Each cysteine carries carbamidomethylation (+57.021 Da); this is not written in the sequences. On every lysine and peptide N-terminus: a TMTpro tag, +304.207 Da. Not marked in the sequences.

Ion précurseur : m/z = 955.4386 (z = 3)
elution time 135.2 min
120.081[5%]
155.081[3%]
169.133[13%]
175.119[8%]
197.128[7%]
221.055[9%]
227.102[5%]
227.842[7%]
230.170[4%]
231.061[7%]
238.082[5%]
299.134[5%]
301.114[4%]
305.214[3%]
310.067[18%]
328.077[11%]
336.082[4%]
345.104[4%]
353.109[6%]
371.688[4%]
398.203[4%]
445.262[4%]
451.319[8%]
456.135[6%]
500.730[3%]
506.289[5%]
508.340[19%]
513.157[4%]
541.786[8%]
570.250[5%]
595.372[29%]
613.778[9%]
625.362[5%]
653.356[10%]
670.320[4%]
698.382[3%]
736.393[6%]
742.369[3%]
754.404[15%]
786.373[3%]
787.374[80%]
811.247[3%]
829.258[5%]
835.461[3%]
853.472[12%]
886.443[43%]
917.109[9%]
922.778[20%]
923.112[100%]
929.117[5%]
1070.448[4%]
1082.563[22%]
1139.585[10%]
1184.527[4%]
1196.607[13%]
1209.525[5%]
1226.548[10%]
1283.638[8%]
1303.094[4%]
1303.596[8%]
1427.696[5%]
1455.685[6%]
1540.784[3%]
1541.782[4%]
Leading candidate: GSGFTVTGGTEELPEEEGGGGS[+79.9663]GGRR - 0.90
Modified residues: phosphorylation on S22; Molecular formula: C108[13C]7H184N33[15N]2O48P; Calculated monoisotopic mass: 2863.2946 Da; Precursor error: -0.2 ppm; Share of listed intensity explained: 21%; Bonds covered: 8 of 25; From protein: Mediator of RNA polymerase II transcription subunit 12 (MED12, Q93074); Location: 1237-1262; Organism: Homo sapiens
Ions assigned: 175.119 [y1], 445.262 [y4], 506.289 [b3], 653.356 [b4], 754.404 [b5], 853.472 [b6], 1427.696 [b12], 1540.784 [b13], 742.369 [y9-H3PO4], 371.688 [y9-H3PO4++], 500.730 [y11-H3PO4++], 1226.548 [y13-H3PO4], 613.778 [y13-H3PO4++], 670.320 [y14-H3PO4++], 736.393 [b5-H2O], 835.461 [b6-H2O], 625.362 [a4], 922.778 [precursor-H3PO4+++], 120.081 [immonium F], 305.214 [whole tag], 1541.782 [b13 13C]

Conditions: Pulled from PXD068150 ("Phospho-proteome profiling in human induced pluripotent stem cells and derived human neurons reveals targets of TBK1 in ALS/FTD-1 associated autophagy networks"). Sample organism: Homo sapiens. The sample: method: TMTpro 18-plex, Orbitrap HCD MS2. The digest was prepared with trypsin. Fragmented using HCD.